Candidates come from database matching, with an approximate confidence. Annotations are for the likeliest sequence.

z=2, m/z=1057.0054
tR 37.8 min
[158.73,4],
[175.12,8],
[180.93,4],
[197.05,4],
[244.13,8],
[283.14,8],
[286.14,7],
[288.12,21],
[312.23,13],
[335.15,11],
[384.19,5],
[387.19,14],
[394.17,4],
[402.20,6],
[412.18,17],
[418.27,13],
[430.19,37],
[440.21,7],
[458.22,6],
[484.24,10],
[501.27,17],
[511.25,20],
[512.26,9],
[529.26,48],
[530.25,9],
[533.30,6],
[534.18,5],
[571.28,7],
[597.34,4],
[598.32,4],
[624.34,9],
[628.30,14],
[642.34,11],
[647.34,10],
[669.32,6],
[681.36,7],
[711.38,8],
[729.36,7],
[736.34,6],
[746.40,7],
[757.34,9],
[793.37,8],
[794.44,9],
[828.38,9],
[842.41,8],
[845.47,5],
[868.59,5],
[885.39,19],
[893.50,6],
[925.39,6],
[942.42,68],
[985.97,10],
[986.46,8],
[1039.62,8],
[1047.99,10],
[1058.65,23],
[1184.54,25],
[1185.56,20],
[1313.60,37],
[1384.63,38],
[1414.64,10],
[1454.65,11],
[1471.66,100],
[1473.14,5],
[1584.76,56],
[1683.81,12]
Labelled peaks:
y1	175.12
b3	244.13
b4-H2O	283.14
internal-GEV	286.14
internal-TGE	288.12
y2	335.15
internal-TGEV	387.19
a5	402.20
b5-H2O	412.18
b5	430.19
a6	501.27
b6-H2O	511.25
b6	529.26
b7-H2O	624.34
y4	628.30
b7	642.34
y13 2+	736.34
y5	757.34
y6	828.38
y15 2+	842.41
y7	885.39
y8-NH3	925.39
y8	942.42
y18 2+	985.97
precursor-H2O 2+	1047.99
y10	1184.54
y11	1313.60
y12	1384.63
y13-NH3	1454.65
y13	1471.66
b17	1584.76
y15	1683.81
Matches:
1. AATGEVISAEELGGAEVH[+57.0215]C[+57.0215]R | toss-up
2. AATGEVISAEELGGAE[+57.0215]VHC[+57.0215]R | long shot
These differ only in where the modification sits.
Neutral mass: 2111.996 Da

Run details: The study's record names Legionella pneumophila subsp. pneumophila and Legionella pneumophila subsp. pneumophila str. Philadelphia 1. Recorded for this sample: strain: Philadelphia 1 (ATCC 33152); extract: StrepXT affinity purification, SDS-PAGE gel band. Proteins were cut into peptides with trypsin. Instrument: Orbitrap Exploris 240.